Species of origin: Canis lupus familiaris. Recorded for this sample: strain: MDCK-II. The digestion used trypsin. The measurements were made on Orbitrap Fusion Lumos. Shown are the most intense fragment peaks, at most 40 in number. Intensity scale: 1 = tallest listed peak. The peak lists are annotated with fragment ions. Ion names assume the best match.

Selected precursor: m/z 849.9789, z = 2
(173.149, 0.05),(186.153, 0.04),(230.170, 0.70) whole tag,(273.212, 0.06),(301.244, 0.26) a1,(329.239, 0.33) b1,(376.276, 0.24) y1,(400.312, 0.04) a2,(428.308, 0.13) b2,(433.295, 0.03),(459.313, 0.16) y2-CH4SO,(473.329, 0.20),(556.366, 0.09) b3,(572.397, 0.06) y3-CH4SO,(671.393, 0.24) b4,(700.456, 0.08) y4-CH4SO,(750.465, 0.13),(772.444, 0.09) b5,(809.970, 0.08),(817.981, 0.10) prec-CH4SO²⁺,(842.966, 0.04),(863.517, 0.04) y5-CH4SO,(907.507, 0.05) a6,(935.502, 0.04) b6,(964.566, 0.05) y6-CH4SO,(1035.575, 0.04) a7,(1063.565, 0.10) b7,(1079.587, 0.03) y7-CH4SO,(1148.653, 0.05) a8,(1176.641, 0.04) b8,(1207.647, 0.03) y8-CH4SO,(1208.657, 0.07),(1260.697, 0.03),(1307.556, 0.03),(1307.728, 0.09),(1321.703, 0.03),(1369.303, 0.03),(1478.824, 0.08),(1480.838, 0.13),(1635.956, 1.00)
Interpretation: (tmt)-VVQDTYQIM(ox)K(tmt) [near certain, 99%]
PTMs: a TMT 6/10/11-plex tag on the N-terminus, oxidation on M9 and a TMT 6/10/11-plex tag on K10 | Molecular formula: C70[13C]8H129N15[15N]2O22S | Calculated mass: 1697.9428 Da | Error: +0.3 ppm | Bond coverage: 9 of 9 | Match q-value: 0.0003 | Protein: Hepatocyte growth factor-regulated tyrosine kinase substrate (HGS, A0A8C0PUN4) | Protein positions: 360-369